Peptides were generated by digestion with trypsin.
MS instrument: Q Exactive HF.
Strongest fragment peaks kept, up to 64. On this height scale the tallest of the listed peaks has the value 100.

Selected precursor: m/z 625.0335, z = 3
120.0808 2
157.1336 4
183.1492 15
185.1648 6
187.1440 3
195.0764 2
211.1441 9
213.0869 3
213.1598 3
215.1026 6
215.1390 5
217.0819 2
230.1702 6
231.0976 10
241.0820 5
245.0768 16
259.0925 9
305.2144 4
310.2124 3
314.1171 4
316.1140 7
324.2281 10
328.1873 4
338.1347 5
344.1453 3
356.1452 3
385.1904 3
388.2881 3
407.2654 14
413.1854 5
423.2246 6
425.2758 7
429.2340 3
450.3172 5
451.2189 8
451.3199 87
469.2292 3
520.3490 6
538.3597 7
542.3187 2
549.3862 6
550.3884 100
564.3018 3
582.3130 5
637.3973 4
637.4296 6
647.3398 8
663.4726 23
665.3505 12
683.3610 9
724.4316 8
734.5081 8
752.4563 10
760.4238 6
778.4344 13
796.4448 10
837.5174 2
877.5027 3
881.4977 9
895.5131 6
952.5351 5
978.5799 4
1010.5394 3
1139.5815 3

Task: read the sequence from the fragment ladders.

The precursor appears at m/z 625.0335 with charge 3+; its neutral mass is 1872.079 Da.

The y series goes from the C-terminus, and its starting value is water plus a proton (19.018):
y1 451.3199: +432.3021 = K(+304.21)
y2 550.3884: +99.0685 = V
y3 663.4726: +113.0842 = L/I
y4 734.5081: +71.0355 = A
y6 978.5799: +244.0718 = a gap that fits D + E, or M(+15.99) + P (order open)
MH+ exceeds the last y ion by 894.51, corresponding to a gap of unknown composition

Reading from the N-terminal end, the b series starts at a proton (1.007):
b2 259.0925: +258.0852 = a gap consistent with E + E
b3 356.1452: +97.0527 = P
b4 469.2292: +113.0840 = L/I
b5 582.3130: +113.0838 = L/I
b6 683.3610: +101.0480 = T
b7 796.4448: +113.0838 = L/I
b8 895.5131: +99.0683 = V
b9 1010.5394: +115.0263 = D
b10 1139.5815: +129.0421 = E

Partial sequence: <gap 258.0852>PLLTLVDEALVK[TMTpro]. L stands for leucine or isoleucine, which have the same mass.

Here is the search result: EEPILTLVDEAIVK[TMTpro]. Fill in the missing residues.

EE accounts for the 258.0852 gap (calc. 258.085).
The peptide's calculated mass is 1872.078 Da.

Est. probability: 99%
Peak identities: {"550.39": "y2", "451.32": "y1", "663.47": "y3", "245.08": "int(DE)", "183.15": "int(PI-CO)", "778.43": "b7-H2O", "665.35": "b6-H2O", "231.10": "a2", "324.23": "int(PIL)", "796.44": "b7", "683.36": "b6", "211.14": "int(PI)", "259.09": "b2", "451.22": "b4-H2O", "734.51": "y4", "316.11": "int(DEA)", "425.28": "int(PILT)", "538.36": "int(PILTL)", "185.16": "int(LV-CO)", "637.43": "int(PILTLV)", "895.51": "b8", "215.10": "int(VD)", "338.13": "b3-H2O", "241.08": "b2-H2O", "582.31": "b5", "215.14": "int(LT)", "305.21": "tag ion", "978.58": "y6", "328.19": "int(LVD)", "1010.54": "b9", "213.16": "int(LV)", "564.30": "b5-H2O", "469.23": "b4", "877.50": "b8-H2O", "344.15": "int(VDE)", "356.15": "b3", "429.23": "int(TLVD)", "187.14": "int(LT-CO)", "1139.58": "b10", "217.08": "int(DE-CO)"}